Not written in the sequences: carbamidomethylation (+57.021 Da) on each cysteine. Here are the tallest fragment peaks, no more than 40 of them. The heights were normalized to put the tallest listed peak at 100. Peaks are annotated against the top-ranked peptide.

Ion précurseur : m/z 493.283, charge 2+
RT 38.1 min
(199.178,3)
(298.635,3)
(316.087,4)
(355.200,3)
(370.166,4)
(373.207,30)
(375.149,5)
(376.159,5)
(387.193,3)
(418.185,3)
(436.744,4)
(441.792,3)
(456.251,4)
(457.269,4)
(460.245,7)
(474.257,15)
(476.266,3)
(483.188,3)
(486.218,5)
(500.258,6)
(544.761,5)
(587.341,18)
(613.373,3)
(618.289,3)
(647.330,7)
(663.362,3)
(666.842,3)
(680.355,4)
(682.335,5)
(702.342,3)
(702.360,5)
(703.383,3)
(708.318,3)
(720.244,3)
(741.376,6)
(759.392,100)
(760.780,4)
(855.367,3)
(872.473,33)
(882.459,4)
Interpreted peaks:
- y3 +PEK, 373.207
- y4 +T, 474.257
- y5 +I, 587.341
- y6 +D, 702.360
- y7 +G, 759.392
- y8 +L, 872.473
- y8(2+), 436.744
- y3-H2O, 355.200
- y4-H2O, 456.251
- y7-H2O, 741.376
- a2, 199.178
Candidate: ILGDITPEK (very strong, 99%)
Mods: none
Formula: C44H76N10O15
Explained intensity: 67%
Cleavages seen: 6 of 8
Protein's organism: Flavobacterium johnsoniae

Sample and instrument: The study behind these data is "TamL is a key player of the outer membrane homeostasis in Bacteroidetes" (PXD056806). The material is from Flavobacterium johnsoniae. Experimental condition: medium: CYE medium. The proteins underwent trypsin digestion. MS used: timsTOF Pro.